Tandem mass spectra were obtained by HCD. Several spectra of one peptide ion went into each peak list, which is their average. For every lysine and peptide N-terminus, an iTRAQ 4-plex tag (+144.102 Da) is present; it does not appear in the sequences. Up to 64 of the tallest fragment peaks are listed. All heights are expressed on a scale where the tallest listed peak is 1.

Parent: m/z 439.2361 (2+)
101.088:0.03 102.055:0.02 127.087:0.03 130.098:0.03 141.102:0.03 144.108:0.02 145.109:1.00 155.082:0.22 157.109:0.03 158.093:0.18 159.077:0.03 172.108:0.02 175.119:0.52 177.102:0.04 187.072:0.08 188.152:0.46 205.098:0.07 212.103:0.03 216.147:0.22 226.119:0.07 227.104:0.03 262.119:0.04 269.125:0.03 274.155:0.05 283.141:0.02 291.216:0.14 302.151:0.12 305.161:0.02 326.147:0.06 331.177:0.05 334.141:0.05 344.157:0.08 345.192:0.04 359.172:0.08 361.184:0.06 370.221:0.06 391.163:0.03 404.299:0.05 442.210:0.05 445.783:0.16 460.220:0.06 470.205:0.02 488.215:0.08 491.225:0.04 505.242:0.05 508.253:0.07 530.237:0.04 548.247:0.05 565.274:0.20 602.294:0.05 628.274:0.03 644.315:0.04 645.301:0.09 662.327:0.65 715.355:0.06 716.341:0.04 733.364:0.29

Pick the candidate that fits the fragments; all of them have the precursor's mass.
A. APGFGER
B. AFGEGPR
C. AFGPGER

Choice A (APGFGER).

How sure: 99%
Fragment matches:
* 102.06 = imm E
* 127.09 = int PG-CO
* 145.11 = intact tag
* 155.08 = int PG
* 157.11 = y1-H2O
* 158.09 = y1-NH3
* 159.08 = int GE-CO
* 175.12 = y1
* 177.10 = int GF-CO
* 187.07 = int GE
* 188.15 = a1
* 205.10 = int GF
* 216.15 = b1
* 262.12 = int GFG
* 283.14 = y5^2
* 302.15 = int PGF
* 334.14 = int FGE
* 344.16 = y3-NH3
* 359.17 = int PGFG
* 361.18 = y3
* 370.22 = b3
* 391.16 = int GFGE
* 488.22 = int PGFGE
* 491.23 = y4-NH3
* 508.25 = y4
* 548.25 = y5-NH3
* 565.27 = y5
* 644.32 = y6-H2O
* 645.30 = y6-NH3
* 662.33 = y6